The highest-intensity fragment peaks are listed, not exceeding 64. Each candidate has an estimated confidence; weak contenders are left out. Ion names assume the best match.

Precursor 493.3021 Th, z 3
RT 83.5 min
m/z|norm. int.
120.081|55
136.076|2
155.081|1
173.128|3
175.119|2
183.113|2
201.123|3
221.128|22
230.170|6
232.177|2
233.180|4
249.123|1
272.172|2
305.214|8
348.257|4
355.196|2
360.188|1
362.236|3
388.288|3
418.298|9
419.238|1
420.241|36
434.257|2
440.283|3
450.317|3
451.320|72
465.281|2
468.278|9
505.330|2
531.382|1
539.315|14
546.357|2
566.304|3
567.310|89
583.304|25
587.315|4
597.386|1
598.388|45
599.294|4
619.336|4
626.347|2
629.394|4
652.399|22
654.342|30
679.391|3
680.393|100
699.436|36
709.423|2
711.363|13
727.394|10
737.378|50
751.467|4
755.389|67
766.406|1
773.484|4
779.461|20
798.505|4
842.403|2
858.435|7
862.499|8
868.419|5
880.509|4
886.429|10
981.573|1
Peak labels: 120.081 -> immonium F | 173.128 -> int(VT-CO) | 183.113 -> int(VT-H2O) | 201.123 -> int(VT) | 221.128 -> int(TF-CO) | 249.123 -> int(TF) | 305.214 -> cleaved tag | 420.241 -> b1 | 451.320 -> y1 | 539.315 -> a2 | 567.310 -> b2 | 598.388 -> y2 | 652.399 -> a3 | 680.393 -> b3 | 699.436 -> y3 | 751.467 -> a4 | 779.461 -> b4 | 798.505 -> y4 | 862.499 -> b5-H2O | 880.509 -> b5
Call: [TMTpro]-DFLVTFK[TMTpro]
Conf.: very strong, 99%
Not ruled out: -
Modifications: a TMTpro tag on the N-terminus and a TMTpro tag on K7
Molecular formula: C59[13C]14H114N10[15N]4O17
Monoisotopic mass: 1476.8837 Da
Explained intensity: 63%
Cleavages seen: 6 of 6
Residues whose order the peaks leave open: none

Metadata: Organism of origin: Rattus norvegicus. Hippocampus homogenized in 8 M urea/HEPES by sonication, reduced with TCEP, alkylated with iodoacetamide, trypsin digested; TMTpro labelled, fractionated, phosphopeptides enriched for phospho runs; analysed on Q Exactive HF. Sample details: material: hippocampus; time: aged (70 weeks old at start); tmt mix: ethanol gavage and water gavage rats; fraction: 16. The protein sample was treated with trypsin for digestion. The peptides were measured on Q Exactive HF.